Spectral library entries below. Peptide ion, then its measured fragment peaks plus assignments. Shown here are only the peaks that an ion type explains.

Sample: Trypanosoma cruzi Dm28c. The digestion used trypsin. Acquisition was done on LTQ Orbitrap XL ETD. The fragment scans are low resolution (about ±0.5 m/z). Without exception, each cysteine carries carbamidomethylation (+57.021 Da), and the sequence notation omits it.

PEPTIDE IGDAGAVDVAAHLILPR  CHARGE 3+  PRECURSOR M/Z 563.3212
BEGIN PEAKS
(272.1,783) (y2)
(286.1,817) (b3)
(329.2,544) (a4)
(357.2,728) (b4)
(385.3,807) (y3)
(467.3,559) (b6-H2O)
(495.4,1583) (y9 2+)
(498.3,901) (y4)
(593.3,1591) (y5-H2O or y11-H2O 2+)
(602.5,3725) (y11 2+)
(638.0,2235) (y12 2+)
(666.6,10000) (y13 2+)
(702.1,3610) (y14 2+)
(748.5,473) (y6)
(759.6,5242) (y15 2+)
(788.1,6986) (y16 2+)
END PEAKS
Match probability: 99%

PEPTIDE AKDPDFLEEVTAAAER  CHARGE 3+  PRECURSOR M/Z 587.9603
BEGIN PEAKS
(375.3,3423) (y3)
(446.3,7632) (y4)
(447.3,1479) (y4 iso1)
(517.3,6240) (y5)
(518.4,1166) (y5 iso1)
(523.5,1934) (b9 2+)
(527.4,859) (b5)
(614.4,966) (b11-H2O 2+)
(618.4,10000) (y6)
(619.4,2307) (y6 iso1)
(623.5,3511) (b11 2+)
(650.0,1882) (b12-H2O 2+)
(659.0,3416) (b12 2+)
(674.3,776) (b6)
(694.5,2876) (b13 2+)
(715.6,924) (y13-H2O 2+)
(717.4,1826) (y7)
(729.9,1205) (b14 2+)
(773.0,876) (y14-H2O 2+)
(787.4,1653) (b7)
(846.4,1131) (y8)
(916.5,770) (b8)
END PEAKS
Match probability: 99%

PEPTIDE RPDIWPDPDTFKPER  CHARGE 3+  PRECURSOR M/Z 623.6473
BEGIN PEAKS
(369.2,755) (b3)
(389.3,1072) (y6 2+)
(401.1,1613) (y3)
(482.3,654) (b4)
(486.3,1368) (y8-H2O 2+)
(495.4,10000) (y8 2+)
(529.3,894) (y4)
(530.3,420) (y4 iso1)
(553.0,385) (y9 2+)
(668.3,1097) (b5)
(669.4,466) (b5 iso1)
(676.4,836) (y5)
(750.9,466) (y12 2+)
(777.3,967) (y6)
(880.4,5581) (b7)
(881.4,2064) (b7 iso1)
(989.5,575) (y8)
END PEAKS
Match probability: 99%

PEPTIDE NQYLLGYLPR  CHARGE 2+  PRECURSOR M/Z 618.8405
BEGIN PEAKS
(243.1,2467) (b2)
(272.1,3562) (y2)
(385.3,4036) (y3)
(406.1,5771) (b3)
(519.3,4517) (b4)
(548.3,3599) (y4)
(632.4,2433) (b5)
(689.4,2839) (b6)
(718.5,10000) (y6)
(831.5,6084) (y7)
(852.4,2766) (b7)
(948.6,1594) (b8-NH3)
(965.6,2834) (b8)
(994.5,7607) (y8)
(995.5,1771) (y8 iso1)
END PEAKS
Match probability: 99%

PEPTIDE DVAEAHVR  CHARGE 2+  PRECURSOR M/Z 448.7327
BEGIN PEAKS
(175.1,3569) (y1)
(187.1,4434) (a2)
(215.1,3020) (b2)
(274.1,2656) (y2)
(341.7,10000) (y6 2+)
(391.3,3809) (y7 2+)
(411.3,4019) (y3)
(482.3,5122) (y4)
(611.3,4258) (y5)
(682.3,8184) (y6)
END PEAKS
Match probability: 99%